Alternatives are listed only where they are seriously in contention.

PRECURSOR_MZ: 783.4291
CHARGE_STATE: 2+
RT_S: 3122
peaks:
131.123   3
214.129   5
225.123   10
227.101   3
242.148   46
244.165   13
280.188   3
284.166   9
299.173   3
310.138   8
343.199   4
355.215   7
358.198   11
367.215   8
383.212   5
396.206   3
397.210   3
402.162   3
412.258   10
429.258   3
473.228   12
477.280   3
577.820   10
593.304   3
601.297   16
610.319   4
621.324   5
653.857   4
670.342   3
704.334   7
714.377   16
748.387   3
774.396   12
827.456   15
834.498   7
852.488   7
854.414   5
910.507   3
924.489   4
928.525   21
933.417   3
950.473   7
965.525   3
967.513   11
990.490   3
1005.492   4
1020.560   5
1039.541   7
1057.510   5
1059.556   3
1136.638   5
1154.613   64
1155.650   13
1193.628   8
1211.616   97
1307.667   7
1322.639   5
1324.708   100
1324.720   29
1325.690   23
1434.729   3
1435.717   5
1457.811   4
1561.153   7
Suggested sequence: LQLGPETLLQDNPK (99%)
PTMs: none | Elemental formula: C69H116N18O23 | Backbone bonds with an ion: 9 of 13 | Source protein: Alpha-methylacyl-CoA racemase (Amacr, O09174) | Measured neutral mass: 1564.844 Da | Order not fixed by the main ion series: L1-Q2, P5-E6, D11-N12, P13-K14
Explained peaks: [(1324.708, "y12"), (1211.616, "y11"), (1154.613, "y10"), (242.148, "b2"), (928.525, "y8"), (601.297, "y5"), (714.377, "y6"), (827.456, "y7"), (244.165, "y2"), (473.228, "y4"), (225.123, "b2-17"), (412.258, "b4"), (1193.628, "y11-18"), (1039.541, "y9-18"), (1307.667, "y12-17"), (852.488, "b8"), (621.324, "b6-17"), (1435.717, "y13-17"), (653.857, "y12-18^2"), (227.101, "int(PE)"), (299.173, "int(QLG)"), (397.210, "int(LGPE)"), (910.507, "y8-18")]

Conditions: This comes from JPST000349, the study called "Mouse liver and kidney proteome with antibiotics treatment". The sample was sourced from Mus musculus. The peptides come from proteins digested with trypsin. MS/MS acquired on TripleTOF 5600.